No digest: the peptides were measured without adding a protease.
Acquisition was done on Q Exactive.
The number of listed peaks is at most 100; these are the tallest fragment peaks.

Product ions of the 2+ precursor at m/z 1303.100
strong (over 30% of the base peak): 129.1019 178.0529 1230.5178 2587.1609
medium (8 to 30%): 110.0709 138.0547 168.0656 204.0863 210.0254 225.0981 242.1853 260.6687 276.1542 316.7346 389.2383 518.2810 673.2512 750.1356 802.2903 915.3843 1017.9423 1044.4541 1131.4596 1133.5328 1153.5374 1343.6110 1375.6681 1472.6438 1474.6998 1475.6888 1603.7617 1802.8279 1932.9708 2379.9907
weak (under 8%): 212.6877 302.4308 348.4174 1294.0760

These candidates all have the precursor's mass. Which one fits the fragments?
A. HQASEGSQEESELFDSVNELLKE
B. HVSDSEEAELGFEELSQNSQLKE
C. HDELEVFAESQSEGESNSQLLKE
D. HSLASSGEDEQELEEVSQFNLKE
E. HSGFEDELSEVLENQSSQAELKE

E: HSGFEDELSEVLENQSSQAELKE.

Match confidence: 0.99
Fragment assignments: 1230.5178 is b11, 673.2512 is b6, 1603.7617 is y14, 1343.6110 is b12, 1472.6438 is b13, 915.3843 is b8, 225.0981 is b2, 1131.4596 is b10, 389.2383 is y3, 802.2903 is b7, 1375.6681 is y12, 110.0709 is imm. H, 1133.5328 is y10, 276.1542 is y2, 1932.9708 is y17, 242.1853 is internal-LK, 1044.4541 is b19++, 1153.5374 is y20-H2O++, 518.2810 is y4, 1294.0760 is prec-H2O++